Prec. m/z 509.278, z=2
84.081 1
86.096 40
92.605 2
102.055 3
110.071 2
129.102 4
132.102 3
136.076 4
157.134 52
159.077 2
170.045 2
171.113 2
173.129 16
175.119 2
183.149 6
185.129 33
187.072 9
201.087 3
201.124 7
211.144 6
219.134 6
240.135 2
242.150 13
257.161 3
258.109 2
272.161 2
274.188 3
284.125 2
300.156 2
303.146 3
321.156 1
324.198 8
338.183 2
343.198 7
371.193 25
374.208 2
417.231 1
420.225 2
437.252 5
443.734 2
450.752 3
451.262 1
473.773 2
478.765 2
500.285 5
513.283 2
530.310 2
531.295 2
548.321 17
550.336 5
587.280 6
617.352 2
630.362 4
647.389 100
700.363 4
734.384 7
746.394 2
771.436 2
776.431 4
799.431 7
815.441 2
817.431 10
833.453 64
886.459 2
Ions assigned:
84.081 Imm-K-NH3
86.096 Imm-L/I
102.055 Imm-E
132.102 y1
173.129 a2
201.124 b2
272.161 b3
443.734 b8 2+
617.352 y5
746.394 y6
817.431 y7
886.459 b8
First choice: SLAELDEKI
Certainty: weak, 55%
Other contenders: AVAEEVLSSI [very weak, 15%]
Apparently also in the isolation window: ALGEPLYRV [z=2] - b2 185.129, b3 242.150, y2 274.188, b4 371.193, y3 437.252, y4 550.336, y5 647.389, y6 776.431, y7 833.453

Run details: The sample was sourced from Homo sapiens. Sample conditions: run type: fraction series; strain: SK-N-MC expressing HLA-A*02:01; material: cells; health: Ewing sarcoma; treatment: interferon gamma; dose: 100 IU/mL; time: 24 h; extract: HLA class I peptides (bb7.2 immunoprecipitation); fraction: 10. The peptides were not produced by a protease digestion step. Recorded with HCD fragmentation (instrument: Orbitrap Fusion).